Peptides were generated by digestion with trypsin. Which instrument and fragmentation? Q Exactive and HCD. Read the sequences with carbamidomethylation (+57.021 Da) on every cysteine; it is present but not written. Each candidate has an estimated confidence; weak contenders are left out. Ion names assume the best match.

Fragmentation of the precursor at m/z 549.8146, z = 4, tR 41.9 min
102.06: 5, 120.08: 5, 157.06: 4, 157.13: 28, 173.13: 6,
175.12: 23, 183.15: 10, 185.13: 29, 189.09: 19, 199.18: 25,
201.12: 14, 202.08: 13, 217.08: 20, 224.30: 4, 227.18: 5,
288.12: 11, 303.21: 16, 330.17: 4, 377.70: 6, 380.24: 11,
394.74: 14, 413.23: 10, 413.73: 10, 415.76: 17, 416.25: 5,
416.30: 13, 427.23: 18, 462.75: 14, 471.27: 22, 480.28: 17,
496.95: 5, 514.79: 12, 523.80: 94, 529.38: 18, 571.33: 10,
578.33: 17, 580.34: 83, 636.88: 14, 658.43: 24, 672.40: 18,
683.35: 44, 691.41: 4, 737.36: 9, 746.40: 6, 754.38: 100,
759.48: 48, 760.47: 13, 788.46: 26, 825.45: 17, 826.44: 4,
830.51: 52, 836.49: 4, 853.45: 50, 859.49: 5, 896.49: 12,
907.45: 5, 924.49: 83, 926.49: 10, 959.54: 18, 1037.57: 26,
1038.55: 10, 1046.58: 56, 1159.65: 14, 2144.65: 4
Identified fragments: y1 +R = 175.12; y2 +K = 303.21; y3 +L = 416.30; y4 +I = 529.38; y5 +E = 658.43; y6 +T = 759.48; y6++ = 380.24; y7 +A = 830.51; y7++ = 415.76; y8++ +E = 480.28; y9 +S = 1046.58; y9++ = 523.80; y10++ +L = 580.34; y11++ +I = 636.88; y12++ +A = 672.40; y17++++ = 471.27; b2 +SN = 202.08; b6 = 683.35; b7 +A = 754.38; b7++ = 377.70; b8 +V = 853.45; b8++ = 427.23; b9 +A = 924.49; b9++ = 462.75; b10 +I = 1037.57; y9-H2O++ = 514.79; y10-H2O++ = 571.33; b7-NH3 = 737.36; a9 = 896.49; AI-CO internal = 157.13; LS-CO internal = 173.13; AI internal = 185.13; SE-CO internal = 189.09; IL-CO internal = 199.18; LS internal = 201.12; SE internal = 217.08; IL internal = 227.18; SEA internal = 288.12; LSE internal = 330.17; immonium E = 102.06
Best hit: SNLRPDAVAILSEATEILKR [99%]
Modified residues: none
Formula: C95H166N28O31
Precursor error: +0.9 ppm
Explained intensity: 83%
Bonds covered: 16 of 19
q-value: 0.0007
Observed mass: 2195.229 Da
Probably mixed in: LKVEEFLPIFGQVK, charge 3, m/z 549.66; its peaks: y5 = 578.33; b6 = 746.40; y7 = 788.46; b7 = 859.49